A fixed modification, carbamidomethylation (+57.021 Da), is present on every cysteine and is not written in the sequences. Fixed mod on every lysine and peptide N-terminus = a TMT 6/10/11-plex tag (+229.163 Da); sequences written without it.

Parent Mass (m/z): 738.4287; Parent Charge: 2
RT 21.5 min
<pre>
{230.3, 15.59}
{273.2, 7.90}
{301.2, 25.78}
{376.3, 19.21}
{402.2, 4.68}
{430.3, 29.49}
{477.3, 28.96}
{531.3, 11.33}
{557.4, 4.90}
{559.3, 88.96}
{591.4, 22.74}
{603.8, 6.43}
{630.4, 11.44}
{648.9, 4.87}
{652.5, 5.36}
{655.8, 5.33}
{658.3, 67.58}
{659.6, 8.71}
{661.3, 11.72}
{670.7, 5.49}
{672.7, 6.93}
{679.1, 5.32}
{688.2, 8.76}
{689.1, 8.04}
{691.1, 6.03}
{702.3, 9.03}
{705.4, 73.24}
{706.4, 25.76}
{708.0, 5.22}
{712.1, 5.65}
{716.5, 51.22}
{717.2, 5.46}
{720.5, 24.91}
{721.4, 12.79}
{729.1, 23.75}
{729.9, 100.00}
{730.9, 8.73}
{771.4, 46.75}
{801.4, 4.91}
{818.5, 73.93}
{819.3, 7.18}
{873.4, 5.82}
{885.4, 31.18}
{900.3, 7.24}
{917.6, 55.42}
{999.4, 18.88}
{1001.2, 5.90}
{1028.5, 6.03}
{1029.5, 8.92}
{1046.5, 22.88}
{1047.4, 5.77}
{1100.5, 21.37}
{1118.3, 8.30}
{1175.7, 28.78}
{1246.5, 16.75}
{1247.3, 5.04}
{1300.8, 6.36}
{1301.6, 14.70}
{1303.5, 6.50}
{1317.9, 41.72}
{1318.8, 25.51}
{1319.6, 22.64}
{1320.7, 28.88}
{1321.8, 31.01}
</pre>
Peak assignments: 376.3 (y1 +K), 477.3 (y2 +T), 591.4 (y3 +N), 705.4 (y4 +N), 818.5 (y5 +I), 917.6 (y6 +V), 1046.5 (y7 +E), 1175.7 (y8 +E), 301.2 (b1 +A), 430.3 (b2 +E), 559.3 (b3 +E), 658.3 (b4 +V), 771.4 (b5 +I), 885.4 (b6 +N), 999.4 (b7 +N), 1100.5 (b8 +T), 801.4 (y5-17), 1028.5 (y7-18), 1029.5 (y7-17), 273.2 (a1), 402.2 (a2), 531.3 (a3), 729.9 (parent-18^2), 706.4 (y4+i), 819.3 (y5+i), 1047.4 (y7+i)
Peptide matches:
  AEEVINNTK 0.99
Calculated monoisotopic mass: 1474.8397 Da; Error: +2.1 ppm; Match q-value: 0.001; Taxon: Mus musculus

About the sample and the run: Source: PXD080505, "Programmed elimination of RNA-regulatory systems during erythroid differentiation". The study's record names Homo sapiens and Mus musculus. Sample conditions: material: sorted blood reticulocytes; method: TMT multiplexed, SPS-MS3 with FAIMS; fraction: BPRP fraction 01. The protease here was trypsin. The fragmentation method was CID. Fragments were measured at unit resolution, so match them within 0.5 m/z.